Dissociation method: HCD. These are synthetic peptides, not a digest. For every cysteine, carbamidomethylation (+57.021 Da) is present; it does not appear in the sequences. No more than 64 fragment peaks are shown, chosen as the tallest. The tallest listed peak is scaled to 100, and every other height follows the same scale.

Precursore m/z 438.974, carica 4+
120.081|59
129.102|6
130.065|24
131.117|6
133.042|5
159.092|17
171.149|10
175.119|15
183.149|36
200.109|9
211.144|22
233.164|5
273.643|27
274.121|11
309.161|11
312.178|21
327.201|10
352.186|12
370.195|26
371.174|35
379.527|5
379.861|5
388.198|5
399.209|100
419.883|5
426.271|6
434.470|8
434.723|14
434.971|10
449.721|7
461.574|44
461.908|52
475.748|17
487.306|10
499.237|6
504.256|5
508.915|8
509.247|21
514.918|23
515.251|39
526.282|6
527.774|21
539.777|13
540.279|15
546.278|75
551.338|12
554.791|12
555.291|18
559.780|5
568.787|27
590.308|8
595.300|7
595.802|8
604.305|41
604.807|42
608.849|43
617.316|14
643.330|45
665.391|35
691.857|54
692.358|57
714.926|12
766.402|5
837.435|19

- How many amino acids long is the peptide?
  It contains 15 residues.

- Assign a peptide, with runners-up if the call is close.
  1) PLCPPARASWAFSHR, 99%

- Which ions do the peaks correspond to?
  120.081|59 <F immonium>
129.102|6 <?>
130.065|24 <?>
131.117|6 <?>
133.042|5 <C(cam) immonium>
159.092|17 <W immonium>
171.149|10 <?>
175.119|15 <y_1>
183.149|36 <a_2>
200.109|9 <y_3++>
211.144|22 <b_2>
233.164|5 <?>
273.643|27 <y_4++>
274.121|11 <int(LC)>
309.161|11 <y_5++>
312.178|21 <y_2>
327.201|10 <?>
352.186|12 <?>
370.195|26 <?>
371.174|35 <b_3>
379.527|5 <?>
379.861|5 <?>
388.198|5 <b_7-NH3++>
399.209|100 <y_3>
419.883|5 <?>
426.271|6 <?>
434.470|8 <p-H2O++++>
434.723|14 <p-H2O++++ M+1>
434.971|10 <p-H2O++++ M+2>
449.721|7 <?>
461.574|44 <y_12+++>
461.908|52 <y_12+++ M+1>
475.748|17 <b_9++>
487.306|10 <?>
499.237|6 <?>
504.256|5 <?>
508.915|8 <?>
509.247|21 <?>
514.918|23 <y_13+++>
515.251|39 <y_13+++ M+1>
526.282|6 <?>
527.774|21 <?>
539.777|13 <?>
540.279|15 <?>
546.278|75 <y_4>
551.338|12 <?>
554.791|12 <?>
555.291|18 <?>
559.780|5 <b_10-H2O++>
568.787|27 <b_10++>
590.308|8 <?>
595.300|7 <b_11-H2O++>
595.802|8 <b_11-H2O++ M+1>
604.305|41 <b_11++>
604.807|42 <b_11++ M+1>
608.849|43 <?>
617.316|14 <y_5>
643.330|45 <y_11++>
665.391|35 <?>
691.857|54 <y_12++>
692.358|57 <y_12++ M+1>
714.926|12 <?>
766.402|5 <?>
837.435|19 <?>

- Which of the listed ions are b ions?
  b2, b3, b9, b10 and b11.

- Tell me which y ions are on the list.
  y1, y2, y3, y4, y5, y11, y12 and y13.

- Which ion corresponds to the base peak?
  m/z 399.209, ion y_3, the last 3 residues (SHR), charge 1+.

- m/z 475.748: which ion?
  m/z 475.748 is due to b_9++, that is, the first 9 residues (PLCPPARAS), charge 2+.